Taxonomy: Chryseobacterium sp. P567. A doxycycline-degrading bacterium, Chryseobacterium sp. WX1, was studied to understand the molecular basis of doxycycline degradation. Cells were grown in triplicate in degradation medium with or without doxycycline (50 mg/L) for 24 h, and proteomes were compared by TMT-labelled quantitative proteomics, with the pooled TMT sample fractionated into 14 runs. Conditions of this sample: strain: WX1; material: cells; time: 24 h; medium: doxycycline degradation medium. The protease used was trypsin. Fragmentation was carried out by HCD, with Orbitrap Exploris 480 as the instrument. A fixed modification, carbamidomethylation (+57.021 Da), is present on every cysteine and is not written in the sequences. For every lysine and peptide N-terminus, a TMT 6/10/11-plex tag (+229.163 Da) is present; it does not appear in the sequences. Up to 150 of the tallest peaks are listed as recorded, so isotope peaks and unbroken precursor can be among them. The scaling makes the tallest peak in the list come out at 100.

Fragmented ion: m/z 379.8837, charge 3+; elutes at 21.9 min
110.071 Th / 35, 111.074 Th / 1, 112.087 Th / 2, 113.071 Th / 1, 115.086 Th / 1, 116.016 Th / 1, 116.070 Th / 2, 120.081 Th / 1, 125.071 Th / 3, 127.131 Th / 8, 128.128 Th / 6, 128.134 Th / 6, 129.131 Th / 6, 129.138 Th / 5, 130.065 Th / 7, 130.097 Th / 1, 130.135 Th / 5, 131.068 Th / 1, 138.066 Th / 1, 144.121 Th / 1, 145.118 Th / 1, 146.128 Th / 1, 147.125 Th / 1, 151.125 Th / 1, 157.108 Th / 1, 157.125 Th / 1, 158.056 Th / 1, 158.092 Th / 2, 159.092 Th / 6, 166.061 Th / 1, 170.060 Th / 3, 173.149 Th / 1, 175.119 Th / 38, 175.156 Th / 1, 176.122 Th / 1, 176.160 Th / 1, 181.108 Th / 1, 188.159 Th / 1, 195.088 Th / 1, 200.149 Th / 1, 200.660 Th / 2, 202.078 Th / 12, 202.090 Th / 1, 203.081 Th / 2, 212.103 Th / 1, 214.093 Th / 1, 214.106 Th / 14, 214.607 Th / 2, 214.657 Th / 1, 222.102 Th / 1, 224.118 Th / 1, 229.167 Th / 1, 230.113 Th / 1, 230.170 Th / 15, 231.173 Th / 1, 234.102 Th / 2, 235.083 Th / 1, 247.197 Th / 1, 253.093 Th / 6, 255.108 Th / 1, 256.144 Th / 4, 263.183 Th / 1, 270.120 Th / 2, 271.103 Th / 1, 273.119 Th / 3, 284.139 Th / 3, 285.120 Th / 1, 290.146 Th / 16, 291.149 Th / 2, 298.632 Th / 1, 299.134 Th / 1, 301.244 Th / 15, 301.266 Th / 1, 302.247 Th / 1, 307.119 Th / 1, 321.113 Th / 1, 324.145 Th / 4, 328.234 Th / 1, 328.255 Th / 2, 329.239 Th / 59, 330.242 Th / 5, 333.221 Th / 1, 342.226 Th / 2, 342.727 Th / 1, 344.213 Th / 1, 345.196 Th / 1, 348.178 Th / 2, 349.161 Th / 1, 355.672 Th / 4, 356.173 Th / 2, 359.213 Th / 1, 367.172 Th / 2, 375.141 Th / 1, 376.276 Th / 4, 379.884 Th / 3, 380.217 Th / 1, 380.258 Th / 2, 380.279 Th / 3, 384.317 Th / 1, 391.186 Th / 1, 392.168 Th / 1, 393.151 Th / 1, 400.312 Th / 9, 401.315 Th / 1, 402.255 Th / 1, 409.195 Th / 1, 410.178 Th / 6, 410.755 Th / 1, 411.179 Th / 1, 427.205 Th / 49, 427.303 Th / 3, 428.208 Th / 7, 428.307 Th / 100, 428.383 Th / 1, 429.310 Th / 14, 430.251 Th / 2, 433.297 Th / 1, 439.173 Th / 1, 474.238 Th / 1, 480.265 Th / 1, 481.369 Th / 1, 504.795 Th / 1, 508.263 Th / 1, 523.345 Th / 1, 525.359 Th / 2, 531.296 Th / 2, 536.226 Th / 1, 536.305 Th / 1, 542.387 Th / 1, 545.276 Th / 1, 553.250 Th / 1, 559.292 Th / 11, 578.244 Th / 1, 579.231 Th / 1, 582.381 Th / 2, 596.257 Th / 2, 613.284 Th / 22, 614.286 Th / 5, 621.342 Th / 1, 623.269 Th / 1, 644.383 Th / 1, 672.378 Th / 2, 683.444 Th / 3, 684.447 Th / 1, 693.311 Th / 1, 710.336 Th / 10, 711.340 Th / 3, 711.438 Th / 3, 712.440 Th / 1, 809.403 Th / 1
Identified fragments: 110.071 -> imm H, 111.074 -> imm H isotope, 112.087 -> imm R-NH3, 127.131 -> reporter, 128.128 -> reporter, 128.134 -> reporter, 129.131 -> reporter, 129.138 -> reporter, 130.135 -> reporter, 157.108 -> y1-H2O, 158.092 -> y1-NH3, 159.092 -> imm W, 175.119 -> y1, 176.122 -> y1 isotope, 214.106 -> y3²⁺, 214.607 -> y3²⁺ isotope, 230.170 -> intact tag, 231.173 -> intact tag isotope, 253.093 -> internal HD, 256.144 -> internal PW-CO, 273.119 -> y2-NH3, 284.139 -> internal PW, 290.146 -> y2, 291.149 -> y2 isotope, 298.632 -> y4-NH3²⁺, 299.134 -> y4-NH3²⁺ isotope, 301.244 -> a1, 302.247 -> a1 isotope, 324.145 -> internal WH, 329.239 -> b1, 330.242 -> b1 isotope, 355.672 -> y5²⁺, 356.173 -> y5²⁺ isotope, 379.884 -> prec³⁺, 380.217 -> prec³⁺ isotope, 400.312 -> a2, 401.315 -> a2 isotope, 409.195 -> y3-H2O, 410.178 -> y3-NH3, 411.179 -> y3-NH3 isotope, 427.205 -> y3, 428.208 -> y3 isotope, 428.307 -> b2, 429.310 -> b2 isotope, 439.173 -> internal WHD, 525.359 -> b3, 536.226 -> internal PWHD, 596.257 -> y4-NH3, 613.284 -> y4, 614.286 -> y4 isotope, 683.444 -> a4, 684.447 -> a4 isotope, 693.311 -> y5-NH3, 710.336 -> y5, 711.340 -> y5 isotope, 711.438 -> b4, 712.440 -> b4 isotope, 809.403 -> y6
First choice: VVPWHDR (99%)
Calculated mass: 1136.6294 Da | Matched intensity: 81% | Bonds covered: 6 of 6 | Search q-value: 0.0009 | Neutral mass: 1136.629 Da | Peptide ends: one end was not made by the enzyme